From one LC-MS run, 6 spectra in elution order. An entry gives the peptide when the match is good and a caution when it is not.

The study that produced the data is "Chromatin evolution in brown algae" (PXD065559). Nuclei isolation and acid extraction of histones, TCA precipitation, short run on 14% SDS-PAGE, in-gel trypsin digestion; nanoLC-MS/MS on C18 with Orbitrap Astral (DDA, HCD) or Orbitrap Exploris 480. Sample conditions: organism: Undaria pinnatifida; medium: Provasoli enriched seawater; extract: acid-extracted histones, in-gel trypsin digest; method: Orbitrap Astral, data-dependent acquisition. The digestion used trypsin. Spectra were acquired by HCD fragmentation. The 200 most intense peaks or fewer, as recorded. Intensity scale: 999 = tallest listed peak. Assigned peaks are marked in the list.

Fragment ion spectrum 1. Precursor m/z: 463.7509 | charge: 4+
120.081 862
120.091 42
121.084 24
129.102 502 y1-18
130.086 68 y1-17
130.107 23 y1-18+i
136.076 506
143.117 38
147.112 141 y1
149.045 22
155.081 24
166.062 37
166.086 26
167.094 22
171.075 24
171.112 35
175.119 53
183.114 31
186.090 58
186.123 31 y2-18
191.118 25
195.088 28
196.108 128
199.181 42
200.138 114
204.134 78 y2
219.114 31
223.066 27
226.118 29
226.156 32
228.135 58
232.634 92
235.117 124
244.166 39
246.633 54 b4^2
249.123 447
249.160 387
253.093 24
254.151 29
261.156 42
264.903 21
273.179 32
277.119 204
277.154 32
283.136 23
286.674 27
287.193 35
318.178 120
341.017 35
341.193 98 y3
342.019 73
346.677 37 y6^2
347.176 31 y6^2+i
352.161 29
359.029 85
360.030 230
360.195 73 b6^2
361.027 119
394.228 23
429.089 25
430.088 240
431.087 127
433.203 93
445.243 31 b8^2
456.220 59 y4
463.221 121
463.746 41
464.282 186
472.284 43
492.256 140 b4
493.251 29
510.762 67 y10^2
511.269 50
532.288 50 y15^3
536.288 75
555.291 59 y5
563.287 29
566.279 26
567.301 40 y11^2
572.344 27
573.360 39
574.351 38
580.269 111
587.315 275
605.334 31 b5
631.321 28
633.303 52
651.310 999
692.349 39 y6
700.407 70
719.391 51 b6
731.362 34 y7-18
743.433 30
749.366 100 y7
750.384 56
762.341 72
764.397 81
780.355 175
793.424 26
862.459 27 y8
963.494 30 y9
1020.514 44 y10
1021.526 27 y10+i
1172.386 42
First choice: (+27.99)-TKPHINIGTIGHVDHGK
Confidence: outside chance

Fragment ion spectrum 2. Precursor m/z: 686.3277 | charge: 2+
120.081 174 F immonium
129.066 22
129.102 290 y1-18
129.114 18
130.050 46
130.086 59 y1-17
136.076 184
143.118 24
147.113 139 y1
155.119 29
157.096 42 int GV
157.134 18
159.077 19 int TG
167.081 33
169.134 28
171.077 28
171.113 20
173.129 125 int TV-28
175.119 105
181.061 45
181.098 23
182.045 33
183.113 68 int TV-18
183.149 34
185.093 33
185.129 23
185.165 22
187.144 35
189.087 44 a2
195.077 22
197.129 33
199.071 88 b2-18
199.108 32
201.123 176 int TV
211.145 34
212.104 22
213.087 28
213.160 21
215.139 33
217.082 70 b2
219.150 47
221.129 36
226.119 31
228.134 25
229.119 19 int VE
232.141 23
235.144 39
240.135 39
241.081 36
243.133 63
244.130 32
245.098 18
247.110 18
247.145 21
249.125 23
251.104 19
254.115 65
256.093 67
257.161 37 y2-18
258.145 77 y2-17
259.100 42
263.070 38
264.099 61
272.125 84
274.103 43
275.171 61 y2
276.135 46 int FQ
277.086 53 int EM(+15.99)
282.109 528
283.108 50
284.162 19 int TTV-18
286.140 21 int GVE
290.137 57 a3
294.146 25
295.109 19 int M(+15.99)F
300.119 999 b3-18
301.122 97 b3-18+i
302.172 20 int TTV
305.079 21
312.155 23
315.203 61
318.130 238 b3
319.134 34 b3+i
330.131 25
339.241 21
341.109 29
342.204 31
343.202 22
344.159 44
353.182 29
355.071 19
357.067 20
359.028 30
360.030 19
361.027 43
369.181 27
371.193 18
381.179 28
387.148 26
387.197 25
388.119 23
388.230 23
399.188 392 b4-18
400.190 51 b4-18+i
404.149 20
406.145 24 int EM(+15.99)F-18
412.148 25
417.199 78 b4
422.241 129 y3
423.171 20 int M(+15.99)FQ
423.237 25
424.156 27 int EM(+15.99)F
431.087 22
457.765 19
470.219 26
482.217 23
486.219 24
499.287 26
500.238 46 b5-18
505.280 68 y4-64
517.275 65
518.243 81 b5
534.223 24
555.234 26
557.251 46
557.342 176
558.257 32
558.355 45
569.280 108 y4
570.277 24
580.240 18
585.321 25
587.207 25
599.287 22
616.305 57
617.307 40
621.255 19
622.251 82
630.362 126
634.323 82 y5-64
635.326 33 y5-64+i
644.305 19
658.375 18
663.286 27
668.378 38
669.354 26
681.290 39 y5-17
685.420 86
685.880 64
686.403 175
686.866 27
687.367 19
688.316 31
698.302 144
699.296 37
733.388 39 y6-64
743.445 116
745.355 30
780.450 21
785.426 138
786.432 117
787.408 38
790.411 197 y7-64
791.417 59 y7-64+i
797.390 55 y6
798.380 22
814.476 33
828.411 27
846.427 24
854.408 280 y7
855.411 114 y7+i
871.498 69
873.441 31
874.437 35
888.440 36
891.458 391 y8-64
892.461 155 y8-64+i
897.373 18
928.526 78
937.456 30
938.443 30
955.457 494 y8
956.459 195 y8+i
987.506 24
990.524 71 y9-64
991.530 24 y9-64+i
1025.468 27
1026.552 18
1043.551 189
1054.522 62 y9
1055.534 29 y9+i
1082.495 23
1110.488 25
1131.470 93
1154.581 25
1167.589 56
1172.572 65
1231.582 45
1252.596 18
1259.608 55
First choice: (+27.99)-STTVTGVEM(+15.99)FQK
Confidence: probable
Theoretical neutral mass: 1370.6388 Da; Matched intensity: 50%

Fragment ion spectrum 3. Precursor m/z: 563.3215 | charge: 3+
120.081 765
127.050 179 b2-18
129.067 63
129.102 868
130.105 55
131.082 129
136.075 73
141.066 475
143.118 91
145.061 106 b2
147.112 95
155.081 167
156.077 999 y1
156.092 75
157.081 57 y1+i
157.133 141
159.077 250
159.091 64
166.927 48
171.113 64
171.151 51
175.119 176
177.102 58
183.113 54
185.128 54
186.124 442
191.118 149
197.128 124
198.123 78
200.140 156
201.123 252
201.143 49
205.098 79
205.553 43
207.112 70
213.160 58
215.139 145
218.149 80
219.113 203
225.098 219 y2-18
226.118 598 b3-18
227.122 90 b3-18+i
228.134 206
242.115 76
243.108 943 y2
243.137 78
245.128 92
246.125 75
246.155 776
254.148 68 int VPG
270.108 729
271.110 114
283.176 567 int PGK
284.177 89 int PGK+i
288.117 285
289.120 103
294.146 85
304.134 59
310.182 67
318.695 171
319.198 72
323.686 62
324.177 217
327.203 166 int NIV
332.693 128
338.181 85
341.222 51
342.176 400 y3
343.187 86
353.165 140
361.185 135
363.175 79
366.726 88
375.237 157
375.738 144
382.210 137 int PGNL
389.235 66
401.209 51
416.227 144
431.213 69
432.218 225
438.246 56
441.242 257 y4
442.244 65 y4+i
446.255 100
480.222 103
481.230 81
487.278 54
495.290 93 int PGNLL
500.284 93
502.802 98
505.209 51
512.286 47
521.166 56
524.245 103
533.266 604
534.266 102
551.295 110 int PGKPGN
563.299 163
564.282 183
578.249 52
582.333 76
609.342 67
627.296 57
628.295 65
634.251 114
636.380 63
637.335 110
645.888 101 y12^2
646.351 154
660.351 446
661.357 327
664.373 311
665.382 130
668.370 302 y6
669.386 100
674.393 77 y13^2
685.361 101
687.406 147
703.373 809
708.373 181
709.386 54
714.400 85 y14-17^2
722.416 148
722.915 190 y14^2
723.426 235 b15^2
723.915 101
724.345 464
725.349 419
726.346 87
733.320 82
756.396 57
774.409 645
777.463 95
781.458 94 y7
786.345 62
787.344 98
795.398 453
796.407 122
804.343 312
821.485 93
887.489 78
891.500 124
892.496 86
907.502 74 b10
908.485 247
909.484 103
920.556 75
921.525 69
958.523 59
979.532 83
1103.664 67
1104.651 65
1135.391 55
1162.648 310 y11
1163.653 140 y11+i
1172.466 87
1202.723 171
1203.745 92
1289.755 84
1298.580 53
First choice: GSVPGKPGNLLNIVVSH
Confidence: secure
Theoretical neutral mass: 1686.9417 Da; Matched intensity: 25%

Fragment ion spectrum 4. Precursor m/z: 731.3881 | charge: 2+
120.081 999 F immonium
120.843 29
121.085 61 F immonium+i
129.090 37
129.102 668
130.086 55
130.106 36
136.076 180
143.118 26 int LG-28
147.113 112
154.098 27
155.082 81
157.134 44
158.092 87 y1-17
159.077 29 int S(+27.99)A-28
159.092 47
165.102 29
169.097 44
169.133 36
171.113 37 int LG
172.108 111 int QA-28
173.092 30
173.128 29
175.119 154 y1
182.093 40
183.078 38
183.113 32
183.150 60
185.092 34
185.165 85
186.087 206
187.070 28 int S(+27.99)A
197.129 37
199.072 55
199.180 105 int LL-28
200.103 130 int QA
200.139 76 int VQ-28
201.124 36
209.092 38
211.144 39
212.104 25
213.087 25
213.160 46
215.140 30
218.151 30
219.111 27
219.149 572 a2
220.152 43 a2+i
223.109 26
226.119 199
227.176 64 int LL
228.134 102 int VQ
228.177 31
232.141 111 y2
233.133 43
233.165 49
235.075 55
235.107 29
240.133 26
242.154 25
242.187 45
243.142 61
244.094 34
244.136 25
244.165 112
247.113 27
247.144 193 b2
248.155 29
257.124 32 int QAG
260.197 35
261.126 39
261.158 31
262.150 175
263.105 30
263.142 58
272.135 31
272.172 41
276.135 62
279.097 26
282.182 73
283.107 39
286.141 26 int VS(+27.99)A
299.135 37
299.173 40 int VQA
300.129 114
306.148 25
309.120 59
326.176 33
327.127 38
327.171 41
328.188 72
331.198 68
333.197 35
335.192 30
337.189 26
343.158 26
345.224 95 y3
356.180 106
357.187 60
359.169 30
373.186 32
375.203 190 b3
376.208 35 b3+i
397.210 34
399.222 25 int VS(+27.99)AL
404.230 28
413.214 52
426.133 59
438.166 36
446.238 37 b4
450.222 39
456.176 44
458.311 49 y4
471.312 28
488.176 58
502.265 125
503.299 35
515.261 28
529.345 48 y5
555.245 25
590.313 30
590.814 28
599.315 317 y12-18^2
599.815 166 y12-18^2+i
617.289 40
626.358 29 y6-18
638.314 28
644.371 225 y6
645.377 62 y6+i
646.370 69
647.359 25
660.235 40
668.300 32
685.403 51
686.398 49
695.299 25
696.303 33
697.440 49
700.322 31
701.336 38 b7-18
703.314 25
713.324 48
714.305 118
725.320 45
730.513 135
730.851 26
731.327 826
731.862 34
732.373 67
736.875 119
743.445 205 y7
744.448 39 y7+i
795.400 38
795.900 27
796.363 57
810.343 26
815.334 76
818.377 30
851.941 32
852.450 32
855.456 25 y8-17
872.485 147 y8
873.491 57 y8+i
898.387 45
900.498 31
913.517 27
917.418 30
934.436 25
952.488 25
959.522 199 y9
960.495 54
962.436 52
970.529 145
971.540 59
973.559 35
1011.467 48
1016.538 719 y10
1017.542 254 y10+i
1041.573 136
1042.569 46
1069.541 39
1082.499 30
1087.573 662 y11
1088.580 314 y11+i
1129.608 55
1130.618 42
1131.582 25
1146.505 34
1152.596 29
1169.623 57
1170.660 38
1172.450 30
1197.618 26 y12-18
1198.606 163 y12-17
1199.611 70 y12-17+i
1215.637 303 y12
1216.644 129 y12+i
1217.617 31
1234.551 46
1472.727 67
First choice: FVQAGSEVS(+27.99)ALLGR
Confidence: probable
Theoretical neutral mass: 1460.7623 Da; Matched intensity: 46%

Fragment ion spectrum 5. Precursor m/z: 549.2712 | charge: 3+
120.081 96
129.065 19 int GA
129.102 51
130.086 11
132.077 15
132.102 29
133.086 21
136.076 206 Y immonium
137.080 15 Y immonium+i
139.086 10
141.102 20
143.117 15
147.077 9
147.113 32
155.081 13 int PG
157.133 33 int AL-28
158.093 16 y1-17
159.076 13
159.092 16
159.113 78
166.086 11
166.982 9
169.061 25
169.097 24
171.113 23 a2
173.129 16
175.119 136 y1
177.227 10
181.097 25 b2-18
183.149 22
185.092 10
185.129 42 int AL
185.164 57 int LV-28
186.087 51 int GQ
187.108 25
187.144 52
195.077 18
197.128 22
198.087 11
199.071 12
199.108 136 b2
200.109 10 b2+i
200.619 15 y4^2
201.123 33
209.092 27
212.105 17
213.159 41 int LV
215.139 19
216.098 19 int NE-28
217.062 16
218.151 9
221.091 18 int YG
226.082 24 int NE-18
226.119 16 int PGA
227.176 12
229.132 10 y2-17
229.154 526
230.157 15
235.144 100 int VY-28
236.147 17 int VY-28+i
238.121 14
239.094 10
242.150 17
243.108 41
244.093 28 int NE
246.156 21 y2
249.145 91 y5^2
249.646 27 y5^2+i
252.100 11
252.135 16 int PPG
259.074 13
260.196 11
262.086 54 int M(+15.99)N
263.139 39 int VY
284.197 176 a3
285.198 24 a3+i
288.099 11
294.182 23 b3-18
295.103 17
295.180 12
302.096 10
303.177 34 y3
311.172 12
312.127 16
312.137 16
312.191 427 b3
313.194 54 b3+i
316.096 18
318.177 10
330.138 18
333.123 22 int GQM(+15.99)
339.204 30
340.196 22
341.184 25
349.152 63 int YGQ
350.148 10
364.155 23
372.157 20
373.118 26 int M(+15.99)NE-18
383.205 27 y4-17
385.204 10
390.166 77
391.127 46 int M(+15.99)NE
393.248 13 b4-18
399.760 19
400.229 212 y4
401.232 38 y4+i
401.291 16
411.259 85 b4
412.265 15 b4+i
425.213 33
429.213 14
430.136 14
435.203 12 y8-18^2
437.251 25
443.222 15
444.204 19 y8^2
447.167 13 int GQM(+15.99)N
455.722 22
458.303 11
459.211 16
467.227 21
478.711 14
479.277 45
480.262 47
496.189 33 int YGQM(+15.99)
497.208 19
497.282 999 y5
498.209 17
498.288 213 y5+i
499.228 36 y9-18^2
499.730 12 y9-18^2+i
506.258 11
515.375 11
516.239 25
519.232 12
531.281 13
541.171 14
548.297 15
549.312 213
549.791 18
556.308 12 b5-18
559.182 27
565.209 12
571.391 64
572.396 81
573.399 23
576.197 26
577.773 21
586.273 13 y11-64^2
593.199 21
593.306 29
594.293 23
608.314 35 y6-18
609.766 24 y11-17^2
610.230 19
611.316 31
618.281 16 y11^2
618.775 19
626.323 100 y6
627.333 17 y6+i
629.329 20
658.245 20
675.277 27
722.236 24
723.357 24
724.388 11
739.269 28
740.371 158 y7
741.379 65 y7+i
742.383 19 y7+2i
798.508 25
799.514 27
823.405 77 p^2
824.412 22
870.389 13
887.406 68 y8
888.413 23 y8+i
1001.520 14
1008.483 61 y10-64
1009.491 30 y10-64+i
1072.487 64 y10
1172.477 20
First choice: (+27.99)-VALVYGQM(+15.99)NEPPGAR
Confidence: probable
Theoretical neutral mass: 1644.7930 Da; Matched intensity: 60%

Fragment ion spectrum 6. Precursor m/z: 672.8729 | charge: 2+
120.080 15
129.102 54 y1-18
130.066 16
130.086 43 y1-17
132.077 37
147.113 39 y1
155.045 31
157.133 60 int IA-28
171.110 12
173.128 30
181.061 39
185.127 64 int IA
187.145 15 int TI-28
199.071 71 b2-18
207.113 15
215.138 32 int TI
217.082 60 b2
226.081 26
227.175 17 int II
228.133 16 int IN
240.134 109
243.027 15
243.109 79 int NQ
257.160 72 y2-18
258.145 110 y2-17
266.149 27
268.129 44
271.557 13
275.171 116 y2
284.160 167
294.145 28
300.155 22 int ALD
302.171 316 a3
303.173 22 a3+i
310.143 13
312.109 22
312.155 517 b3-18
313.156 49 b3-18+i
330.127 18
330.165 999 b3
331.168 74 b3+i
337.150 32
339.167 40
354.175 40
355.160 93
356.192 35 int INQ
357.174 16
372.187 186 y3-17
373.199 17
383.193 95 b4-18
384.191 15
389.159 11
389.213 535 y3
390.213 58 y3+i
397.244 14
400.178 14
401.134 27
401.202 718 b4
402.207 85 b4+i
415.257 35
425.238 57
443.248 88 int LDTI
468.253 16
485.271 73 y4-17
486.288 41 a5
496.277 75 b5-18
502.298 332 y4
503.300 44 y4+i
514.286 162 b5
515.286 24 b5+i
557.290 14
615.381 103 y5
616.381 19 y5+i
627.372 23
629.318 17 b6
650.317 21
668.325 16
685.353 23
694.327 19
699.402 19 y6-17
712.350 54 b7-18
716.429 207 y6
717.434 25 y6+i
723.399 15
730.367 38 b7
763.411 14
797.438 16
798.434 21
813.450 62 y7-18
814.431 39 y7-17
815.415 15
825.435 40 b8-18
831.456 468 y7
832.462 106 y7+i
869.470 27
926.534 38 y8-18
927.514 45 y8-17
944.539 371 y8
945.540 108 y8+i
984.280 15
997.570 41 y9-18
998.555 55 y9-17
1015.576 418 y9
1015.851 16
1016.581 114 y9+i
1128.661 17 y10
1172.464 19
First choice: (+27.99)-TSIALDTIINQK
Confidence: probable
Theoretical neutral mass: 1343.7296 Da; Matched intensity: 85%